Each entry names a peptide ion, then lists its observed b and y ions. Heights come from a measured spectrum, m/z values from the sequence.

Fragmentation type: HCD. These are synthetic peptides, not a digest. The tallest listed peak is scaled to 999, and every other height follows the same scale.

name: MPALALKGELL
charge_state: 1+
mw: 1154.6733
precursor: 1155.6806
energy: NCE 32
mz: [229.101, 300.138, 413.222, 484.259, 559.345, 597.343, 672.429, 725.438, 743.466, 782.459, 856.550, 911.502, 1024.586]
intensity: [98, 432, 333, 999, 501, 439, 241, 339, 101, 319, 49, 537, 263]
label: ["b2", "b3", "b4", "b5", "y5", "b6", "y6", "b7", "y7", "b8", "y8", "b9", "b10"]

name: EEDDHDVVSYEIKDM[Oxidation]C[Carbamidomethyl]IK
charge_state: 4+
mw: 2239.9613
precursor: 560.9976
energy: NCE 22
mz: [147.113, 259.092, 313.606, 371.120, 405.696, 405.863, 420.654, 434.874, 462.238, 467.897, 470.188, 526.759, 567.263, 584.948, 608.291, 623.290, 651.807, 661.633, 682.290, 701.341, 704.647, 750.875, 808.389, 810.385, 840.301, 991.393]
intensity: [8, 11, 3, 6, 7, 45, 10, 139, 72, 77, 6, 139, 8, 14, 233, 41, 999, 165, 10, 180, 20, 10, 6, 11, 6, 7]
label: ["y1", "b2", "b5^2+", "b6^2+", "y6^2+", "y9^3+", "b7^2+", "y10^3+", "y7^2+", "y11^3+", "b8^2+", "y8^2+", "y4", "y14^3+", "y9^2+", "y15^3+", "y10^2+", "y16^3+", "y5", "y11^2+", "y17^3+", "y12^2+", "y13^2+", "y6", "b7", "b16^2+"]

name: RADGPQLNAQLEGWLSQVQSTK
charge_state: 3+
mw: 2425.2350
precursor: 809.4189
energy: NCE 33
mz: [147.113, 248.160, 249.127, 313.156, 335.193, 343.172, 369.698, 389.209, 400.194, 426.720, 445.751, 462.238, 463.251, 497.247, 526.268, 538.790, 562.320, 582.810, 625.305, 647.331, 675.842, 688.364, 690.378, 738.389, 768.881, 777.410, 825.423, 852.432, 890.494, 923.469, 982.503, 1051.528, 1076.573, 1133.595, 1164.612, 1262.638, 1293.655, 1350.676, 1375.722, 1503.780, 1536.755, 1574.817, 1649.839]
intensity: [104, 105, 25, 120, 445, 309, 172, 7, 136, 248, 10, 801, 486, 37, 166, 12, 348, 253, 714, 51, 69, 8, 193, 422, 91, 999, 58, 327, 576, 286, 14, 479, 160, 483, 127, 258, 124, 230, 129, 22, 36, 15, 10]
label: ["y1", "y2", "b5^2+", "b6^2+", "y3", "b3", "b7^2+", "y7^2+", "b4", "b8^2+", "y8^2+", "b9^2+", "y4", "b5", "b10^2+", "y9^2+", "y5", "b11^2+", "b6", "b12^2+", "b13^2+", "y12^2+", "y6", "b7", "b14^2+", "y7", "b15^2+", "b8", "y8", "b9", "b18^2+", "b10", "y9", "y10", "b11", "y11", "b12", "b13", "y12", "y13", "b14", "y14", "b15"]

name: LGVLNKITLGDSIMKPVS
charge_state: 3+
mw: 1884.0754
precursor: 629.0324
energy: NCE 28
mz: [106.050, 171.113, 205.118, 270.181, 281.157, 302.171, 337.699, 381.215, 383.265, 420.271, 430.266, 476.813, 497.308, 505.324, 561.307, 562.837, 606.353, 625.403, 674.391, 694.895, 738.487, 751.916, 761.423, 808.458, 839.535, 840.990, 857.992, 876.450, 886.503, 890.524, 933.471, 952.619, 1009.640, 1046.555, 1124.667, 1147.603, 1211.699, 1260.687, 1455.824]
intensity: [150, 365, 45, 560, 20, 999, 43, 29, 119, 104, 374, 27, 103, 21, 888, 108, 163, 177, 246, 69, 221, 214, 286, 308, 367, 27, 114, 159, 327, 41, 456, 102, 51, 105, 57, 137, 85, 57, 23]
label: ["y1", "b2", "y2", "b3", "y5^2+", "y3", "y6^2+", "y7^2+", "b4", "b8^2+", "y4", "b9^2+", "b5", "b10^2+", "y5", "b11^2+", "b12^2+", "b6", "y6", "y13^2+", "b7", "y14^2+", "y7", "y15^2+", "b8", "b16^2+", "y16^2+", "y8", "y17^2+", "b17^2+", "y9", "b9", "b10", "y10", "b11", "y11", "b12", "y12", "b14"]

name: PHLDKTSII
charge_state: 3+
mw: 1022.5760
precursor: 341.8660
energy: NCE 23
mz: [132.102, 235.119, 346.690, 348.203, 390.206, 446.748, 463.230, 591.325, 692.373, 779.405]
intensity: [999, 553, 107, 56, 196, 324, 152, 148, 74, 128]
label: ["y1", "b2", "b6^2+", "b3", "b7^2+", "b8^2+", "b4", "b5", "b6", "b7"]